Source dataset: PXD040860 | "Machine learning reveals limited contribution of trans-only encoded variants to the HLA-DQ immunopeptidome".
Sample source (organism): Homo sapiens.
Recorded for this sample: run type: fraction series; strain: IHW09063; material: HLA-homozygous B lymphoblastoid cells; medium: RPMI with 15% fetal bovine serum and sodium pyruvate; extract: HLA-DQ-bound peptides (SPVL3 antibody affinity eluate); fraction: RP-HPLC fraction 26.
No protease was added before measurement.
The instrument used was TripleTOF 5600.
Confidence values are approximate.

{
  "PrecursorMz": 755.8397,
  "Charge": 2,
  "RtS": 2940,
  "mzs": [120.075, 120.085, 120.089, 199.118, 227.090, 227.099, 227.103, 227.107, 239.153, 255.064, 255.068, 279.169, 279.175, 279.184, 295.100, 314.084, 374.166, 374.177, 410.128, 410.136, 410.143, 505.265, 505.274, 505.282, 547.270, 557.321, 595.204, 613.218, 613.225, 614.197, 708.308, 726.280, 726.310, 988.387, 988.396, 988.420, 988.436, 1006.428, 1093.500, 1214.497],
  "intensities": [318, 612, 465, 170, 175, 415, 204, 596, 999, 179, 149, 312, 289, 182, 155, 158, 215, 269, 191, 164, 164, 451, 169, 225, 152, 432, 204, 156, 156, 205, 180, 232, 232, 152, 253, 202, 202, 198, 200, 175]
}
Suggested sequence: DADGNGTIDFPEFL (possible, 60%)
Assignments: 279.169 y2, 505.265 y4, 1006.428 b10, 613.218 b7-H2O, 614.197 b7-NH3, 726.310 b8-H2O, 988.396 b10-H2O, 1214.497 b12-H2O